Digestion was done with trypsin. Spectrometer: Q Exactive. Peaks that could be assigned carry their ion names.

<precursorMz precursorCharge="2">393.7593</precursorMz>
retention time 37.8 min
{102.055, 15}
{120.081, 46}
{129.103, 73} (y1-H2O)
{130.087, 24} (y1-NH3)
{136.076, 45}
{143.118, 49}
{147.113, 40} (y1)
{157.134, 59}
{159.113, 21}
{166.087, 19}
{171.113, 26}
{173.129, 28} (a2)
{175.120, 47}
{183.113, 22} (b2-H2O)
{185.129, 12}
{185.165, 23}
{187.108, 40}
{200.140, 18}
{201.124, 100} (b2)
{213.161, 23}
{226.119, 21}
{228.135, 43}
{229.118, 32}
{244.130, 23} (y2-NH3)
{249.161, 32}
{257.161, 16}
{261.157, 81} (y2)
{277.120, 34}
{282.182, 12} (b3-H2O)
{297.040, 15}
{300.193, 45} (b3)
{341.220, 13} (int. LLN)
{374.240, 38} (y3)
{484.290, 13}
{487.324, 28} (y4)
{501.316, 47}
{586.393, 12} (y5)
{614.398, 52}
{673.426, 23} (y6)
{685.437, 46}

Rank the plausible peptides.
ISVLLNK
Chance of being right: 0.99
Competing matches: n/a

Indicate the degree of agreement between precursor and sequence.
Calculated m/z 393.7578 implies an error of +3.8 ppm.

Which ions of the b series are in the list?
b2 and b3.

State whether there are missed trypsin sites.
No site was missed.